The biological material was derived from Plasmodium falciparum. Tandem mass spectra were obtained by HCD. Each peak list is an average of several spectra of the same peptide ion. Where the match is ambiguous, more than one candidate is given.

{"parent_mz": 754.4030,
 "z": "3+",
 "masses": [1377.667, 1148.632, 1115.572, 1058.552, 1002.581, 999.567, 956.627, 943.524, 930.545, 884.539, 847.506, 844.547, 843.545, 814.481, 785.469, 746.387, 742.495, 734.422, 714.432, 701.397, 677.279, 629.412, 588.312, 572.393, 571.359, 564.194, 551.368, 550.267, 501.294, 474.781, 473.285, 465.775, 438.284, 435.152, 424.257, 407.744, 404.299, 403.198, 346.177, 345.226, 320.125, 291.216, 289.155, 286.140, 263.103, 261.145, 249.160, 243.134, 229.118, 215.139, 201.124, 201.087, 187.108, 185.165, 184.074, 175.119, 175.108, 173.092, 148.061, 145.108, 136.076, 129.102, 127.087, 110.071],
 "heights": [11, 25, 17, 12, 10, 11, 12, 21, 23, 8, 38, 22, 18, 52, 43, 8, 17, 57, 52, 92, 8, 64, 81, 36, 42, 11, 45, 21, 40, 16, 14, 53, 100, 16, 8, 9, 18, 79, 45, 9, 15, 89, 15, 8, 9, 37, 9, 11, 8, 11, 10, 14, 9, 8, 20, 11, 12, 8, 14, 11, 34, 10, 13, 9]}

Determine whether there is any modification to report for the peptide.
Yes: an iTRAQ 4-plex tag on the N-terminus and an iTRAQ 4-plex tag on K17.

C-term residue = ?
It is lysine (K).

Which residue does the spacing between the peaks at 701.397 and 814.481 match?
Observed difference: 113.084. Matching residue: leucine or isoleucine (L/I). Residue mass: 113.084.

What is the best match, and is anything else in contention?
#1 (itraq4)-TVQDIIEDGFDVAYIFK(itraq4) (99%)

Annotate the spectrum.
291.216 -> y1, 438.284 -> y2, 551.368 -> y3, 714.432 -> y4, 785.469 -> y5, 884.539 -> y6, 999.567 -> y7, 345.226 -> b2, 473.285 -> b3, 588.312 -> b4, 701.397 -> b5, 814.481 -> b6, 943.524 -> b7, 1058.552 -> b8, 1115.572 -> b9, 1377.667 -> b11, 201.124 -> int DI-CO, 215.139 -> int IE-CO, 229.118 -> int DI, 243.134 -> int IE, 263.103 -> int FD, 286.140 -> int DVA, 320.125 -> int DGF, 435.152 -> int DGFD, 136.076 -> immonium Y, 145.108 -> intact tag

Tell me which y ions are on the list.
y1, y2, y3, y4, y5, y6 and y7.